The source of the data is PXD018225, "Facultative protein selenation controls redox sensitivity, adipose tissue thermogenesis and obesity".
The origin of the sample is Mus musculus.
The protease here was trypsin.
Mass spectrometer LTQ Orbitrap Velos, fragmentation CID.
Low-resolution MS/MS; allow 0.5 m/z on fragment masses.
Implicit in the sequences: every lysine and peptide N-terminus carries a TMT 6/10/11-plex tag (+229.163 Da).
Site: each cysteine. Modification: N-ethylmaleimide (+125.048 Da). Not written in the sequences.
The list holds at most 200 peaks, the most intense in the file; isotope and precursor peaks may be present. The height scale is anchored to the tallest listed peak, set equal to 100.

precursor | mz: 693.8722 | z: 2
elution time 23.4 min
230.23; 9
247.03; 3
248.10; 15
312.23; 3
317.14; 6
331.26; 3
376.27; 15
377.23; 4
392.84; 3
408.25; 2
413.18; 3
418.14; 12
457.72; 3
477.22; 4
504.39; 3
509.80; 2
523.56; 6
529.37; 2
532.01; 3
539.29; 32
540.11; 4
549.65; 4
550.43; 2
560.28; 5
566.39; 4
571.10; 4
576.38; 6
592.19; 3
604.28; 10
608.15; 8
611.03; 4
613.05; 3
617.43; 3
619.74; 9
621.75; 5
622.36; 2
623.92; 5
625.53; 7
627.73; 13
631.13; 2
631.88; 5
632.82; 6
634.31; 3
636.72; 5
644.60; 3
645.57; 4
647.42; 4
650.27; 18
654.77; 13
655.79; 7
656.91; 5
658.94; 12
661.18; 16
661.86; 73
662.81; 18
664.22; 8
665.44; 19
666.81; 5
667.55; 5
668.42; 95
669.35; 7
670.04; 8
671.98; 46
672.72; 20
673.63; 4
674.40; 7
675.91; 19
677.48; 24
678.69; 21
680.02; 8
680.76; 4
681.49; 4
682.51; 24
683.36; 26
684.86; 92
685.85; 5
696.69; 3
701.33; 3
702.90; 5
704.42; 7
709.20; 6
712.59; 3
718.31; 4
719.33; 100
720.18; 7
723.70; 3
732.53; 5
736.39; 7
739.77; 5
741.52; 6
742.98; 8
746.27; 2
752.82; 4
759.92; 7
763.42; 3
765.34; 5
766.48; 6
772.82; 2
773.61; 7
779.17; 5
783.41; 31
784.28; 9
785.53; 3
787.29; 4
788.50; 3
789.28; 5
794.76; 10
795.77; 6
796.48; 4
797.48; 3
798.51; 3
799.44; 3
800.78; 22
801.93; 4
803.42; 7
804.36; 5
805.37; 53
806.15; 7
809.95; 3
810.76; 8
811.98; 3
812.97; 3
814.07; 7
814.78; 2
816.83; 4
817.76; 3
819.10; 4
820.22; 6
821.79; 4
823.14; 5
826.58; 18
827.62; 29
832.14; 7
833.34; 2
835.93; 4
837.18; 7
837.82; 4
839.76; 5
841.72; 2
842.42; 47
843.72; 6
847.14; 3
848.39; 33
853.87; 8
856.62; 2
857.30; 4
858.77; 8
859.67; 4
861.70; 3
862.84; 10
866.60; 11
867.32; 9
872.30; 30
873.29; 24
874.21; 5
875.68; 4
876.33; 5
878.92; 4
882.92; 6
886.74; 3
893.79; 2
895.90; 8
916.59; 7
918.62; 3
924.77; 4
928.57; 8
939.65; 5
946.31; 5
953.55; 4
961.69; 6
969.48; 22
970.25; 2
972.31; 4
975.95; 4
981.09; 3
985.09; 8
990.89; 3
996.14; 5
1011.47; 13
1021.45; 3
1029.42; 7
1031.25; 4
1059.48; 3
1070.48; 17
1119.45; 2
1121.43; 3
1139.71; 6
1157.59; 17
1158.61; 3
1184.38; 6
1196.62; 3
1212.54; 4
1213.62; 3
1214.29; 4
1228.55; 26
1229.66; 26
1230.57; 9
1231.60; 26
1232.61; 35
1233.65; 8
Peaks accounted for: 376.27 y1, 539.29 y2, 668.42 y3, 783.41 y4, 969.48 y5, 1070.48 y6, 317.14 b1, 418.14 b2, 604.28 b3, 719.33 b4, 848.39 b5, 1011.47 b6, 701.33 b4-H2O, 684.86 prec-H2O++, 377.23 y1 iso1, 540.11 y2 iso1, 669.35 y3 iso1, 720.18 b4 iso1, 784.28 y4 iso1
Matches: {"STWDEYK": "firm"}
Mods: only the fixed ones | Molecular formula: C58[13C]8H97N11[15N]2O19 | Theoretical neutral mass: 1385.7233 Da | Explained intensity: 26% | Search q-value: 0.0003 | From protein: Lipoyl synthase, mitochondrial (Lias, Q99M04) | Position in protein: 56-62 | Organism: Mus musculus